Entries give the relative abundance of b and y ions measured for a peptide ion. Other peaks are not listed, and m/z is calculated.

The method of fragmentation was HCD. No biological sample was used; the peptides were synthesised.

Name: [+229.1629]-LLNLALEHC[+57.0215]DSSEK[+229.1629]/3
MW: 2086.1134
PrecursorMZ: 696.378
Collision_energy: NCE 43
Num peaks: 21
343.2543 340 b1
376.2757 490 y1
456.3383 300 b2
505.3183 160 y2
546.2531 60 y7^2+
567.3477 40 b8^2+
570.3813 999 b3
592.3503 150 y3
647.3630 30 b9^2+
679.3824 360 y4
683.4653 639 b4
704.8765 20 b10^2+
748.3925 30 b11^2+
754.5024 829 b5
794.4093 300 y5
867.5865 280 b6
954.4400 340 y6
996.6291 220 b7
1091.4989 60 y7
1220.5415 30 y8
1333.6255 20 y9

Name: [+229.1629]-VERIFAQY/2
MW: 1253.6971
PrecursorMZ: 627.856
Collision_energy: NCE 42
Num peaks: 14
182.0812 736 y1
310.1397 210 y2
329.2386 841 b1
364.2368 210 b4^2+
437.7710 736 b5^2+
458.2812 999 b2
473.2896 526 b6^2+
537.3189 473 b7^2+
614.3823 315 b3
727.4664 105 b4
797.4304 631 y6
874.5348 315 b5
926.4730 473 y7
945.5719 368 b6

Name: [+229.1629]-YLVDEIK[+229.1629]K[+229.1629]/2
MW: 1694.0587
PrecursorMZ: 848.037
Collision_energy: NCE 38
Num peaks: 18
376.2757 539 y1
393.2336 999 b1
488.3338 440 y4^2+
506.3176 739 b2
545.8472 70 y5^2+
605.3860 320 b3
651.9235 140 y7^2+
660.4024 120 b7^2+
720.4130 659 b4
733.5336 400 y2
846.6177 230 y3
849.4556 410 b5
962.5396 190 b6
975.6603 420 y4
1090.6873 300 y5
1189.7556 190 y6
1302.8397 170 y7
1319.7975 80 b7

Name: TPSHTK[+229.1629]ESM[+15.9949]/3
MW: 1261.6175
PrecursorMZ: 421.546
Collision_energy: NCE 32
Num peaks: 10
166.0532 839 y1
253.0853 430 y2
441.2558 320 b6^2+
489.2498 470 y6^2+
505.7770 280 b7^2+
532.7658 669 y7^2+
549.2931 789 b8^2+
581.2922 999 y8^2+
739.3857 140 y4
840.4334 250 y5

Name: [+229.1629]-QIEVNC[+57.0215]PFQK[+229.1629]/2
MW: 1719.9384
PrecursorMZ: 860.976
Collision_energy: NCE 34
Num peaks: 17
358.2288 999 b1
376.2757 500 y1
471.3128 380 b2
504.3343 260 y2
600.3555 819 b3
651.4027 80 y3
699.4238 290 b4
748.4555 639 y4
813.4668 300 b5
908.4861 220 y5
973.4974 210 b6
1022.5291 200 y6
1121.5975 110 y7
1217.6187 60 b8
1250.6400 90 y8
1345.6772 40 b9
1363.7241 90 y9

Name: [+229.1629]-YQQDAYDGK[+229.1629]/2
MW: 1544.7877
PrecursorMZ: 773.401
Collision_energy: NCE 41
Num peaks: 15
376.2757 90 y1
393.2336 519 b1
433.2972 999 y2
521.2921 320 b2
548.3242 260 y3
649.3507 140 b3
711.3875 160 y4
764.3776 769 b4
782.4246 320 y5
835.4147 170 b5
897.4515 160 y6
998.4781 130 b6
1025.5101 80 y7
1113.5050 310 b7
1153.5687 50 y8

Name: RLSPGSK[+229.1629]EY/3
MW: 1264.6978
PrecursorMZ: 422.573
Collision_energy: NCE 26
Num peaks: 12
182.0812 330 y1
270.1924 20 b2
299.6690 20 b6^2+
311.1237 20 y2
357.2245 200 b3
478.2979 909 b7^2+
511.2987 240 b5
542.8193 999 b8^2+
598.3307 40 b6
668.3817 100 y3
755.4137 50 y4
812.4351 30 y5

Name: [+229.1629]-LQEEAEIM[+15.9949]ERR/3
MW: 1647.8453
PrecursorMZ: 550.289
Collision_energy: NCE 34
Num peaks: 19
166.1137 999 y2^2+
175.1190 250 y1
230.6350 50 y3^2+
304.1527 10 y4^2+
331.2201 50 y2
343.2543 120 b1
360.6947 210 y5^2+
425.2160 20 y6^2+
460.2627 20 y3
460.7346 140 y7^2+
471.3128 120 b2
525.2559 50 y8^2+
600.3555 160 b3
653.8065 10 y10^2+
729.3980 160 b4
737.8741 40 b10^2+
800.4351 70 b5
929.4777 140 b6
1042.5618 20 b7

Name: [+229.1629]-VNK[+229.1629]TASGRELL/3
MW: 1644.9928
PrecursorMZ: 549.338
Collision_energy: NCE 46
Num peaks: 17
132.1019 509 y1
245.1860 220 y2
329.2386 999 b1
374.2286 30 y3
400.7733 519 b3^2+
443.2816 579 b2
451.2972 729 b4^2+
486.8158 909 b5^2+
530.3297 739 y4
558.8425 689 b7^2+
587.3511 270 y5
602.3666 130 y9^2+
659.3880 320 y10^2+
674.3832 330 y6
745.4203 819 y7
846.4680 340 y8
1116.6777 50 b7

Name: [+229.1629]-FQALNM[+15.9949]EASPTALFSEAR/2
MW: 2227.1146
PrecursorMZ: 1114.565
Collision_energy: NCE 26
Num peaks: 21
175.1190 267 y1
246.1561 872 y2
377.2386 802 b1
462.2307 380 y4
505.2972 816 b2
576.3343 830 b3
609.2991 450 y5
689.4184 971 b4
722.3832 169 y6
793.4203 211 y7
803.4613 324 b5
926.4489 155 y17^2+
950.4967 183 b6
991.5208 999 y9
1078.5527 633 y10
1079.5393 676 b7
1149.5898 577 y11
1150.5764 746 b8
1237.6084 619 b9
1278.6324 239 y12
1539.7108 183 y14

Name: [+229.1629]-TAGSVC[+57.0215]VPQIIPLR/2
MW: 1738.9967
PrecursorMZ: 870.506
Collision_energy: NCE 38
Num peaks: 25
175.1190 919 y1
288.2030 60 y2
331.2179 999 b1
385.2558 959 y3
402.2550 519 b2
418.7713 10 y7^2+
459.2765 330 b3
498.3398 220 y4
546.3085 549 b4
548.3208 10 y9^2+
611.4239 80 y5
645.3769 400 b5
739.4825 30 y6
805.4075 759 b6
836.5353 569 y7
904.4760 759 b7
935.6036 100 y8
1095.6343 180 y9
1129.5873 170 b9
1194.7028 80 y10
1242.6714 70 b10
1281.7347 60 y11
1338.7562 150 y12
1355.7555 40 b11
1409.7933 160 y13

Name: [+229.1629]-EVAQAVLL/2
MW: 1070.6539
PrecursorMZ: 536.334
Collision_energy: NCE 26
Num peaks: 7
132.1019 30 y1
245.1860 420 y2
529.3184 40 b3
657.3769 180 b4
728.4140 869 b5
827.4824 999 b6
940.5665 60 b7

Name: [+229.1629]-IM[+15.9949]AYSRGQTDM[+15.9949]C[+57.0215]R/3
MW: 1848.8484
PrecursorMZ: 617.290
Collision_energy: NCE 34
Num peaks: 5
175.1190 666 y1
343.2543 333 b1
482.1850 666 y3
561.3268 333 b3
684.8426 999 b10^2+

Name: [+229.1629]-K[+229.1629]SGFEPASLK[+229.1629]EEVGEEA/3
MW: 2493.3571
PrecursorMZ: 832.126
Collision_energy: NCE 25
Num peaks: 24
219.0975 83 y2
366.2444 28 b3^2+
405.1616 28 y4
439.7787 111 b4^2+
504.2300 111 y5
504.2999 999 b5^2+
552.8263 83 b6^2+
588.3448 250 b7^2+
631.8609 111 b8^2+
633.2726 28 y6
688.4030 166 b9^2+
744.3932 305 y12^2+
762.3152 55 y7
867.0319 250 b10^2+
931.5532 111 b11^2+
996.0745 277 b12^2+
1007.5926 194 b5
1045.6086 277 b13^2+
1074.1194 111 b14^2+
1119.5731 83 y8
1138.6407 139 b15^2+
1232.6571 28 y9
1319.6892 55 y10
1487.7791 111 y12